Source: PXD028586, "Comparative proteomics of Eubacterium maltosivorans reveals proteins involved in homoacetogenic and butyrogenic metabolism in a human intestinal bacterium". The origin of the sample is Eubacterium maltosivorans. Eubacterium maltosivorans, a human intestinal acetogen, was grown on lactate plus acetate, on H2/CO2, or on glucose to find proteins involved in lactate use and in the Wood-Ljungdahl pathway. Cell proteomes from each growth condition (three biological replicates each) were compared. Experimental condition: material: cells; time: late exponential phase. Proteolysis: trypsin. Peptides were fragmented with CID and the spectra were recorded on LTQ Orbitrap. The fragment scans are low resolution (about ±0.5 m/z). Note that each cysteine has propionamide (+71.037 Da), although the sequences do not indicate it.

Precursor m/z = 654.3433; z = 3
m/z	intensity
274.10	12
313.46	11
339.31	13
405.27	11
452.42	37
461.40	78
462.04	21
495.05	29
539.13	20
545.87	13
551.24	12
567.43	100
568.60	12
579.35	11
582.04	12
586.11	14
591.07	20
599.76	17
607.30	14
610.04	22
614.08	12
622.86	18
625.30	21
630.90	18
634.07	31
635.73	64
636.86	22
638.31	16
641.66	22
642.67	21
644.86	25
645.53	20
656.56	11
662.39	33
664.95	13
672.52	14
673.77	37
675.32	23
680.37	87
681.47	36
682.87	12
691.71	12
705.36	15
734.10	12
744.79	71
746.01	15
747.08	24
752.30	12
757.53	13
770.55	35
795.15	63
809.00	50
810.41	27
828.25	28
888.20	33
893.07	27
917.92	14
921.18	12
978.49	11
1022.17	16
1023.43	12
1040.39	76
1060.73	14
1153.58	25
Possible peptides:
1. EGWTPKEPDIKTGYLAR [almost certain]
Molecular formula: C89H137N23O27; Matched intensity: 41%; Taxon: Eubacterium maltosivorans; Residues whose order the peaks leave open: E1-G2, P5-E7, P8-D9, G13-R17
Peak identities: 461.40: y8 2+ | 567.43: y10 2+ | 579.35: y5 | 641.66: b11 2+ | 680.37: y6 | 681.47: y6 iso1 | 691.71: b12 2+ | 744.79: y13 2+ | 795.15: y14 2+ | 810.41: b7-H2O | 828.25: b7 | 888.20: y15 2+ | 1040.39: b9 | 1153.58: b10